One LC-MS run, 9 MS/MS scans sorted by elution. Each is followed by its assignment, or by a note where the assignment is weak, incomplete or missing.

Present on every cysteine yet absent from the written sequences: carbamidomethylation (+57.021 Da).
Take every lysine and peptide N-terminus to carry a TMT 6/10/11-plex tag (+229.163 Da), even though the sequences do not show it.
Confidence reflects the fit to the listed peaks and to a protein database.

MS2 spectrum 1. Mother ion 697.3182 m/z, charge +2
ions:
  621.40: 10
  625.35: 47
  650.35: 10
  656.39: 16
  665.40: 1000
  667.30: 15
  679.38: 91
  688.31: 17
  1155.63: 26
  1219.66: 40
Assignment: SMM(+15.99)SSYTADR
How sure: 0.30
Next best: SM(+15.99)MSSYTADR 0.25
Localization is not certain.
Identified fragments for the leading candidate: 625.35 (y_5+), 1219.66 (b_9+)

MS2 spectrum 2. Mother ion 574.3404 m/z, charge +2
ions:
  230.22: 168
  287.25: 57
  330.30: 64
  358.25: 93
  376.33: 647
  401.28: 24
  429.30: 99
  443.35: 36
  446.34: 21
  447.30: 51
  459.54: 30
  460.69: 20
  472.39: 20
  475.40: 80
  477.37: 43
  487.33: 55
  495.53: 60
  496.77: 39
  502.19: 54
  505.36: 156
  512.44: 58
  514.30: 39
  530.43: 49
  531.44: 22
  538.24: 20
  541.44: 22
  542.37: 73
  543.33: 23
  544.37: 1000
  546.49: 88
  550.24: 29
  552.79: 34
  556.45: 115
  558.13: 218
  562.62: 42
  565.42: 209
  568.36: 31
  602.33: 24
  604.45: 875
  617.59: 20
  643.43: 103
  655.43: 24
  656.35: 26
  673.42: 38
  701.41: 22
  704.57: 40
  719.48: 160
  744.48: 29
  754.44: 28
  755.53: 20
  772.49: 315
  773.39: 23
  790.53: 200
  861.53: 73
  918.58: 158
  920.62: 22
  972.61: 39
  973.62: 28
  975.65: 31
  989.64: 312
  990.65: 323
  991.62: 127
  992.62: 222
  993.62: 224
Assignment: GAADVEK
How sure: 0.99
Next best: nothing close
Modifications: only the fixed ones; Molecular formula: C44[13C]8H88N10[15N]2O16; Monoisotopic mass: 1146.6650 Da; Precursor error: +1.1 ppm; Share of listed intensity explained: 57%; Bonds covered: 6 of 6; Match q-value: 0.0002; Order not fixed by the main ion series: none
Identified fragments: 376.33 (y_1+), 505.36 (y_2+), 604.45 (y_3+), 719.48 (y_4+), 790.53 (y_5+), 861.53 (y_6+), 287.25 (b_1+), 358.25 (b_2+), 429.30 (b_3+), 544.37 (b_4+), 643.43 (b_5+), 772.49 (b_6+), 487.33 (y_2-H2O+), 701.41 (y_4-H2O+), 754.44 (b_6-H2O+), 330.30 (a_2+), 401.28 (a_3+), 744.48 (a_6+), 565.42 (parent-H2O++)

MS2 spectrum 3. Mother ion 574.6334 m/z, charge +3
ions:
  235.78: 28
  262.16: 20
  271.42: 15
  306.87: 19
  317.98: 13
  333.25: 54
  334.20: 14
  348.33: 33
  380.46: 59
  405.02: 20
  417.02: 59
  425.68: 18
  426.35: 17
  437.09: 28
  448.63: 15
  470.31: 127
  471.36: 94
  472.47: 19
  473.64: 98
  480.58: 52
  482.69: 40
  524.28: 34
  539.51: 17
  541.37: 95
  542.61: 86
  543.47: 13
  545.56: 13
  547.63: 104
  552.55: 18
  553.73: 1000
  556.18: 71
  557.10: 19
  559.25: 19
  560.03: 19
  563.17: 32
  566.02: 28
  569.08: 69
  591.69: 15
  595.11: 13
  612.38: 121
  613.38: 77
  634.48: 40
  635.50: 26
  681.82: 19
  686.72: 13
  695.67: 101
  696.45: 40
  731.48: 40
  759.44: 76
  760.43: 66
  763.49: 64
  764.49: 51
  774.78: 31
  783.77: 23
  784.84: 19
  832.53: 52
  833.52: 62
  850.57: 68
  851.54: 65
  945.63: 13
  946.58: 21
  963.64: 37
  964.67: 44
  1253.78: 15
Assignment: QLYESLM(+15.99)AAHASR
How sure: 0.99
Next best: nothing close
Modifications: oxidation on M7; Molecular formula: C71[13C]4H121N20[15N]O23S; Monoisotopic mass: 1720.8769 Da; Precursor error: +0.8 ppm; Share of listed intensity explained: 32%; Bonds covered: 8 of 12; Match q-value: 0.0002; Order not fixed by the main ion series: Q1-Y3, A11-R13
Identified fragments: 333.25 (y_3+), 470.31 (y_4+), 235.78 (y_4++), 541.37 (y_5+), 612.38 (y_6+), 759.44 (y_7+), 380.46 (y_7++), 480.58 (y_9++), 634.48 (b_3+), 763.49 (b_4+), 850.57 (b_5+), 963.64 (b_6+), 695.67 (b_10++), 524.28 (y_5-NH3+), 832.53 (b_5-H2O+), 833.52 (b_5-NH3+), 946.58 (b_6-NH3+), 473.64 (b_6-H2O++)

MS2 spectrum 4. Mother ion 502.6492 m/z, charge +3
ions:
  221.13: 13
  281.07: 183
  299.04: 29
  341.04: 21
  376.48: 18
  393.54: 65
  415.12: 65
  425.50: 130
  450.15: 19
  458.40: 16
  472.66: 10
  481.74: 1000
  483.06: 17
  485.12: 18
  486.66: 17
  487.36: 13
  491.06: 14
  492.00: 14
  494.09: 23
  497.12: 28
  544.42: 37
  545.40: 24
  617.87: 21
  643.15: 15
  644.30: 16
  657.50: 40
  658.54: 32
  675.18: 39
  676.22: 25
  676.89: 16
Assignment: KM(+15.99)DIPAK
How sure: 0.90
Next best: nothing close
Modifications: oxidation on M2; Molecular formula: C59[13C]12H123N12[15N]3O17S; Monoisotopic mass: 1504.9256 Da; Precursor error: +0.1 ppm; Share of listed intensity explained: 61%; Bonds covered: 2 of 6; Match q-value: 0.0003; Order not fixed by the main ion series: K1-D3, P5-K7
Identified fragments: 544.42 (y_3+), 657.50 (y_4+), 425.50 (b_3++), 481.74 (b_4++)

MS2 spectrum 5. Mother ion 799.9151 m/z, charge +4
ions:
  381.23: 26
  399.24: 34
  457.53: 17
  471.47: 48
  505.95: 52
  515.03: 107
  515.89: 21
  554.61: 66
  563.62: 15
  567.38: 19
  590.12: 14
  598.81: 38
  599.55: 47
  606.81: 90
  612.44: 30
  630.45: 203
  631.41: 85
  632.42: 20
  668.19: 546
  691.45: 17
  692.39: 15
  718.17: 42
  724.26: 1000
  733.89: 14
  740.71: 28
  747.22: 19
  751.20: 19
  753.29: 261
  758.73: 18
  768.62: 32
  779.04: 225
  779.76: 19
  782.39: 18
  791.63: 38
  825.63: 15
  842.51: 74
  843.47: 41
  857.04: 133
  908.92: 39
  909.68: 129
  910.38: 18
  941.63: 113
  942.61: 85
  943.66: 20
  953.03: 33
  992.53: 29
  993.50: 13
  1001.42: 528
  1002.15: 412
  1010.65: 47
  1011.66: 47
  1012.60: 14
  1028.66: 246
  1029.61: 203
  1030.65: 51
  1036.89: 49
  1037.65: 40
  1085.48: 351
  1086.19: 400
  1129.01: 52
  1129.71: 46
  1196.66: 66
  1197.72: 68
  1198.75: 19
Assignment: VDSVPDVSPAPSPAGIPHGSQTIGNHFQR
How sure: 0.90
Next best: nothing close
Modifications: only the fixed ones; Molecular formula: C137[13C]4H219N40[15N]O44; Monoisotopic mass: 3195.6264 Da; Precursor error: +1.5 ppm; Share of listed intensity explained: 34%; Bonds covered: 6 of 28; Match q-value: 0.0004; Order not fixed by the main ion series: V1-V4, P5-D6, P11-R29
Identified fragments: 1001.42 (y_19++), 1036.89 (y_20++), 1085.48 (y_21++), 630.45 (b_4+), 842.51 (b_6+), 941.63 (b_7+), 1028.66 (b_8+), 515.03 (b_8++), 1196.66 (b_10+), 612.44 (b_4-H2O+), 1010.65 (b_8-H2O+), 631.41 (b_4+ iso1), 843.47 (b_6+ iso1), 942.61 (b_7+ iso1), 1029.61 (b_8+ iso1)

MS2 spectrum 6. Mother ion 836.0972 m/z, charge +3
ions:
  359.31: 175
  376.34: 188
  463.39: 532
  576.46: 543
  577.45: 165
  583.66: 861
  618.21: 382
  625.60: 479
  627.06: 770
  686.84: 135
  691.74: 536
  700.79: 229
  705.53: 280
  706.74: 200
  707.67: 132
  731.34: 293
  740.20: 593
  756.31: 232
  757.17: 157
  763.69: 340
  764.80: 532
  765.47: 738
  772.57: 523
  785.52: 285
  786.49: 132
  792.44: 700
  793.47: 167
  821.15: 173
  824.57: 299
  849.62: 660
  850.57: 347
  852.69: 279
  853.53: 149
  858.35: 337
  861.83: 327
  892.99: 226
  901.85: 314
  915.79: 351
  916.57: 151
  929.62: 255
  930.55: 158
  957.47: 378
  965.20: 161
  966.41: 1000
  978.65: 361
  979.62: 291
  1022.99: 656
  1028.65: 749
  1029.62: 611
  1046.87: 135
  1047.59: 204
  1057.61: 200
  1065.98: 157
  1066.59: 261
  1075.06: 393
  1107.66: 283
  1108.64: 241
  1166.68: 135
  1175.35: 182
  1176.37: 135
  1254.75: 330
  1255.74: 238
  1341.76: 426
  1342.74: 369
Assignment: EPSLESGVHSFEEGSELSK
How sure: 0.99
Next best: nothing close
Modifications: only the fixed ones; Molecular formula: C103[13C]8H174N24[15N]2O39; Monoisotopic mass: 2505.2641 Da; Precursor error: +2.3 ppm; Share of listed intensity explained: 63%; Bonds covered: 14 of 18; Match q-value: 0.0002; Order not fixed by the main ion series: P2-E5, S6-G7
Identified fragments: 376.34 (y_1+), 463.39 (y_2+), 576.46 (y_3+), 705.53 (y_4+), 792.44 (y_5+), 849.62 (y_6+), 978.65 (y_7+), 1107.66 (y_8+), 1254.75 (y_9+), 1341.76 (y_10+), 740.20 (y_11++), 861.83 (y_14++), 359.31 (b_1+), 785.52 (b_5+), 929.62 (b_7+), 1028.65 (b_8+), 583.66 (b_9++), 627.06 (b_10++), 700.79 (b_11++), 764.80 (b_12++), 858.35 (b_14++), 901.85 (b_15++), 966.41 (b_16++), 1022.99 (b_17++), 852.69 (y_14-H2O++), 577.45 (y_3+ iso1), 786.49 (b_5+ iso1), 793.47 (y_5+ iso1), 850.57 (y_6+ iso1), 930.55 (b_7+ iso1), 1029.62 (b_8+ iso1), 1108.64 (y_8+ iso1), 1255.74 (y_9+ iso1), 1342.74 (y_10+ iso1)

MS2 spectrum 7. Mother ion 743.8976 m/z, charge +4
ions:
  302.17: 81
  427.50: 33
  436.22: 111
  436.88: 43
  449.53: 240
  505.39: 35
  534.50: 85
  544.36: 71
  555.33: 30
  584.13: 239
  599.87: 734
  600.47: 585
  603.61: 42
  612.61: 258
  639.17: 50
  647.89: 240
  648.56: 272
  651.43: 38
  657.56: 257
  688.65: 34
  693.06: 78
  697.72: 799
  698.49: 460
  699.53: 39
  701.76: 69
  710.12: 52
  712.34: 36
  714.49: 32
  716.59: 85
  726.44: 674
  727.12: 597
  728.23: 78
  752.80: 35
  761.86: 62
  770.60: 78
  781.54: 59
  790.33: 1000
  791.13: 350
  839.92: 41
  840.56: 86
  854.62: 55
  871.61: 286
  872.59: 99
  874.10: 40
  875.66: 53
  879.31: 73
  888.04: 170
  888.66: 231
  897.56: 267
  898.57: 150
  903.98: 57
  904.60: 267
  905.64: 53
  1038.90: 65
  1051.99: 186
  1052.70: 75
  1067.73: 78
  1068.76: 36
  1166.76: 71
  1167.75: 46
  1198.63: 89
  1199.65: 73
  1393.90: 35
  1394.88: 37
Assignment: AVQGGGATPVVGAVQGPVPGM(+15.99)PPMTQAPR
How sure: 0.90
Next best: nothing close
Modifications: oxidation on M21; Molecular formula: C126[13C]4H215N36[15N]O38S2; Monoisotopic mass: 2971.5575 Da; Precursor error: +1.3 ppm; Share of listed intensity explained: 60%; Bonds covered: 11 of 28; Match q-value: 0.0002; Order not fixed by the main ion series: A1-A7, P9-V10, P17-V18, P19-M21, P22-R29
Identified fragments: 897.56 (y_8+), 449.53 (y_8++), 1198.63 (y_11+), 599.87 (y_11++), 1394.88 (y_13+), 726.44 (y_14++), 839.92 (y_16++), 875.66 (y_17++), 903.98 (y_18++), 1051.99 (y_21++), 770.60 (b_7+), 871.61 (b_8+), 436.22 (b_8++), 1067.73 (b_10+), 534.50 (b_10++), 1166.76 (b_11+), 584.13 (b_11++), 612.61 (b_12++), 647.89 (b_13++), 1393.90 (b_14+), 697.72 (b_14++), 888.04 (b_18++), 1038.90 (b_21++), 555.33 (y_5-NH3+), 854.62 (b_8-NH3+), 688.65 (b_14-H2O++), 790.33 (b_16++ or y_15++), 872.59 (b_8+ iso1), 898.57 (y_8+ iso1), 1068.76 (b_10+ iso1), 1167.75 (b_11+ iso1), 1199.65 (y_11+ iso1)

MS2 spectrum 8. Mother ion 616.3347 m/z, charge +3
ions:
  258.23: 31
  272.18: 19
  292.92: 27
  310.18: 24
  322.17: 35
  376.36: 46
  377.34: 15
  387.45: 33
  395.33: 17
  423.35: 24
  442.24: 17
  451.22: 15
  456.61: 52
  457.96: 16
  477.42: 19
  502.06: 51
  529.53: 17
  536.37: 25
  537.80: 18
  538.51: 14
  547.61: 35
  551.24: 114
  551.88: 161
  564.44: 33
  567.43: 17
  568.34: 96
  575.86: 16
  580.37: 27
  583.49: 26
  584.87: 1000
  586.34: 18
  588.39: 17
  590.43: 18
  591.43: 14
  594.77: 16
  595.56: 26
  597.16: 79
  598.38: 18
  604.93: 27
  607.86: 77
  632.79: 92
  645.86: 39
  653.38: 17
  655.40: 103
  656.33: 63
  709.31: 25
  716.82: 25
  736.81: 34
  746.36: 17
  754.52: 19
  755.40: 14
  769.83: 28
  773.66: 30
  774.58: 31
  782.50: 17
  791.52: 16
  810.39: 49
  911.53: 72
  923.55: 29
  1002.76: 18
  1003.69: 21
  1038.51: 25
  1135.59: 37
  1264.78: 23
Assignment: LVFLACCVAPTNPR
How sure: 0.90
Next best: nothing close
Modifications: only the fixed ones; Molecular formula: C79[13C]4H136N21[15N]O21S2; Monoisotopic mass: 1845.9796 Da; Precursor error: +1.4 ppm; Share of listed intensity explained: 7%; Bonds covered: 3 of 13; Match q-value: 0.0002; Order not fixed by the main ion series: L1-A5, C6-V8, P10-R14
Identified fragments: 655.40 (y_6+), 773.66 (b_5+), 632.79 (b_9++)

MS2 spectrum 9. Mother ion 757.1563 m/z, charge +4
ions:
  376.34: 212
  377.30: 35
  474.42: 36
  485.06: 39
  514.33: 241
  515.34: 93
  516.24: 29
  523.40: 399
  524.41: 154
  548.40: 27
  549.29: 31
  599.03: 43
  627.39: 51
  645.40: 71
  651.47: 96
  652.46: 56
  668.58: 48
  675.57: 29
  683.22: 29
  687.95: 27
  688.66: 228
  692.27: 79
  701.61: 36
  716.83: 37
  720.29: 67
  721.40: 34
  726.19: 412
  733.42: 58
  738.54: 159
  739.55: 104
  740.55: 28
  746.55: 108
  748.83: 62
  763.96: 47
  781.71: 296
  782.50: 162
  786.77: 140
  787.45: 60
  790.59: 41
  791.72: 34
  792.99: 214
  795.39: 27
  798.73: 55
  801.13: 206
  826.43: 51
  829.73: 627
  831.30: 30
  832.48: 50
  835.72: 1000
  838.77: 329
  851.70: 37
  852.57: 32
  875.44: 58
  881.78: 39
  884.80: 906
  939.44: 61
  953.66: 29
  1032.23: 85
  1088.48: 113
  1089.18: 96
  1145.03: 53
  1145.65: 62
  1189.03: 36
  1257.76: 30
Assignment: RAETHENEPGPLTVGDELLSQFK
How sure: 0.99
Next best: nothing close
Modifications: only the fixed ones; Molecular formula: C127[13C]8H215N33[15N]2O43; Monoisotopic mass: 3024.5922 Da; Precursor error: +1.3 ppm; Share of listed intensity explained: 25%; Bonds covered: 8 of 22; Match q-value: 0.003; Order not fixed by the main ion series: R1-E6, N7-G10, P11-L12, T13-L18
Identified fragments: 376.34 (y_1+), 523.40 (y_2+), 651.47 (y_3+), 738.54 (y_4+), 851.70 (y_5+), 733.42 (y_11++), 838.77 (y_13++), 953.66 (b_6+), 1088.48 (b_18++), 726.19 (b_18+++), 377.30 (y_1+ iso1), 524.41 (y_2+ iso1)

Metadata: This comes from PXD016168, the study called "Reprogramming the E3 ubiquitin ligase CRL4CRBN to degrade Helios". The analysed material came from Homo sapiens. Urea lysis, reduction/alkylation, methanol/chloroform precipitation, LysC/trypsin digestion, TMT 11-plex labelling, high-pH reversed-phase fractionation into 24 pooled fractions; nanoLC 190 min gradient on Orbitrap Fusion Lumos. The sample: run type: fraction series; strain: Jurkat; material: cells; health: T-cell acute lymphoblastic leukemia cell line; time: 4 hours; tmt channels: vehicle (DMSO) x3, ALV1 1 µM, ALV2 1 µM; fraction: 20. Proteins were subjected to digestion with trypsin. Spectra were acquired by CID fragmentation; the instrument was Orbitrap Fusion Lumos. Fragment m/z values are accurate only to about 0.5.